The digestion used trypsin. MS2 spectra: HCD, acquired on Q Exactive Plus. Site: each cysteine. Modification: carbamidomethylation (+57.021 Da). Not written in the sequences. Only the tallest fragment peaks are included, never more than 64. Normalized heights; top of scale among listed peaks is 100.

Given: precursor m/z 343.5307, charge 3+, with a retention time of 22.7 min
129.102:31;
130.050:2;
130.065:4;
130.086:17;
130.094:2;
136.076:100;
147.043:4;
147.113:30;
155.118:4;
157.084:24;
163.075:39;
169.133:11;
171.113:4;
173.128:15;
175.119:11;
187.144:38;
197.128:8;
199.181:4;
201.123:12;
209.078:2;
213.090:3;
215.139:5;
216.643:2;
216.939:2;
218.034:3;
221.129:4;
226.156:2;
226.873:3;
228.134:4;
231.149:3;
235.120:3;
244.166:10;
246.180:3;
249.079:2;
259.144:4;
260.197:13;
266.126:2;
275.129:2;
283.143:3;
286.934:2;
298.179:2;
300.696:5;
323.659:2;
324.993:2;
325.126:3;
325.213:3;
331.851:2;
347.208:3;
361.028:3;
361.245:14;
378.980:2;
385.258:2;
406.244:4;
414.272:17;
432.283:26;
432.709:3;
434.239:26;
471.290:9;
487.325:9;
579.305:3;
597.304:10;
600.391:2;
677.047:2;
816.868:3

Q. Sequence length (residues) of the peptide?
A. 9 residues long.

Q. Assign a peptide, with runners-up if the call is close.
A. KFSAYATLK
Confidence in the match: 99%
Other possibilities: none

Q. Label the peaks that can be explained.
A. 129.102: y1-H2O; 130.086: y1-NH3; 136.076: imm Y; 147.113: y1; 187.144: internal TL-CO; 197.128: internal TL-H2O; 215.139: internal TL; 216.643: y4++; 259.144: b2-NH3; 260.197: y2; 298.179: y5++; 361.245: y3; 406.244: a4; 414.272: y4-H2O; 432.283: y4; 434.239: b4; 597.304: b5